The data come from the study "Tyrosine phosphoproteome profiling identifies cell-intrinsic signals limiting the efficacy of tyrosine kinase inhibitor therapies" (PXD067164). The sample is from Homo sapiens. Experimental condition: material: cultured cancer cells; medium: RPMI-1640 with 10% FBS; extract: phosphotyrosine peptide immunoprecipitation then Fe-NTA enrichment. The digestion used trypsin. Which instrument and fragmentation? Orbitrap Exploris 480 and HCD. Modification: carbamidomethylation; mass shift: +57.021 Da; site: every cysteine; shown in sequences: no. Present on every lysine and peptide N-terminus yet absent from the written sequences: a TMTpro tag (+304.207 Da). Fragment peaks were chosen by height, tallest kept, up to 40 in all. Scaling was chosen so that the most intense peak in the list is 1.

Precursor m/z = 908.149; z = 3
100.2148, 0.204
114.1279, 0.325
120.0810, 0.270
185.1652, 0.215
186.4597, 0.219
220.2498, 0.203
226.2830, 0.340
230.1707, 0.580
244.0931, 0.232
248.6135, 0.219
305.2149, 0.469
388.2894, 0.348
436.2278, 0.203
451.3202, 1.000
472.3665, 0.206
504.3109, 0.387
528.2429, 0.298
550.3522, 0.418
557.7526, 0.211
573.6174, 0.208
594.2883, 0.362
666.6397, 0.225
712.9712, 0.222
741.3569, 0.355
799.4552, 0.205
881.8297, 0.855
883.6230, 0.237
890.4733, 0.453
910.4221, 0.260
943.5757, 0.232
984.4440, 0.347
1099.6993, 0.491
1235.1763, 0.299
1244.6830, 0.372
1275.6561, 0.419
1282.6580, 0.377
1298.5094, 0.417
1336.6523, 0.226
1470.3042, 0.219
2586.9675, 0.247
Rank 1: CEFQDAY[+79.9663]VLLSEKK [0.99]
Modifications: phosphorylation on Y7
Theoretical neutral mass: 2721.4270 Da
Share of listed intensity explained: 34%
Bonds covered: 7 of 13
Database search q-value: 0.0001
Protein: 60 kDa heat shock protein, mitochondrial (HSPD1, P10809)
Position in protein: 237-250
Organism: Homo sapiens
Measured neutral mass: 2721.425 Da
Fragment annotation:
m/z 451.3202: y(1)
m/z 883.6230: y(2)
m/z 1099.6993: y(4)
m/z 550.3522: y(4)++
m/z 712.9712: y(7)++
m/z 594.2883: b(2)
m/z 741.3569: b(3)
m/z 984.4440: b(5)
m/z 1298.5094: b(7)
m/z 120.0810: Imm-F
m/z 305.2149: tag ion